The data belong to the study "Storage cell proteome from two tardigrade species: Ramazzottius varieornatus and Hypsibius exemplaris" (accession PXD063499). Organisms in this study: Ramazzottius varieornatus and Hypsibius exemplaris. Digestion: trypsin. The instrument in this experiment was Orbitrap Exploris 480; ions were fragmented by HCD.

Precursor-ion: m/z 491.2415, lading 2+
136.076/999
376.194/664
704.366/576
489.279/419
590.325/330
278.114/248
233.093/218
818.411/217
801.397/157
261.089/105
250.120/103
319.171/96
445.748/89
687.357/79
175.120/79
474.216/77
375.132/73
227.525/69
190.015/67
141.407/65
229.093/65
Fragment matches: 175.120 is y1+ +R, 319.171 is y3+ +GS, 376.194 is y4+ +G, 489.279 is y5+ +I, 590.325 is y6+ +T, 704.366 is y7+ +N, 818.411 is y8+ +N, 278.114 is b2+ +YN, 261.089 is b2-NH3+, 375.132 is b3-NH3+, 250.120 is a2+, 229.093 is NN internal, 136.076 is Y immonium
Top candidate: YNNTIGGSR
Estimated confidence: 0.99
PTMs: none
Formula: C40H64N14O15
Monoisotopic mass: 980.4676 Da
Precursor mass error: +0.9 ppm
Source protein: Ribosomal protein L15 (BV898_13131, A0A1W0WBV3)
Location: 218-226
Taxon: Hypsibius exemplaris
Order not shown by the fragments: G7-S8